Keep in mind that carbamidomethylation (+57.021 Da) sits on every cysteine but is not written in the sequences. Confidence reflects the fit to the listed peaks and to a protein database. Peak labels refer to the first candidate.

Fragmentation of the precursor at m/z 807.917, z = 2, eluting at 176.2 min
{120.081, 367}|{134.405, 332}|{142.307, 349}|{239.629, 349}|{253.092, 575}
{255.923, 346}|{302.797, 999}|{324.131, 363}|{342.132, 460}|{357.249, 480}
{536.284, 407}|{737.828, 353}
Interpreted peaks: 253.092 (b2), 324.131 (b3), 120.081 (immonium F)
Ranking:
#1 HDAINFAWELLTGK | uncertain, 60%
#2 none of these | uncertain, 40%

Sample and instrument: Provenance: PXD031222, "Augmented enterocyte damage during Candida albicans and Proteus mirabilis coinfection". Species listed for the study: Candida albicans and Proteus mirabilis HI4320. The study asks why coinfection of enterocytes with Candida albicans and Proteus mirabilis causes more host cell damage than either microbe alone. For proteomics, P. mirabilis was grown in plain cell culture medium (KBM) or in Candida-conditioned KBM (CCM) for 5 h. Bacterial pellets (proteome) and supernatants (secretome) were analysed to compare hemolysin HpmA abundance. Conditions of this sample: strain: HI4320; medium: KBM cell culture medium; treatment: none (unconditioned medium); time: 5 h. Digestion was done with trypsin. Acquisition was done on Q Exactive HF.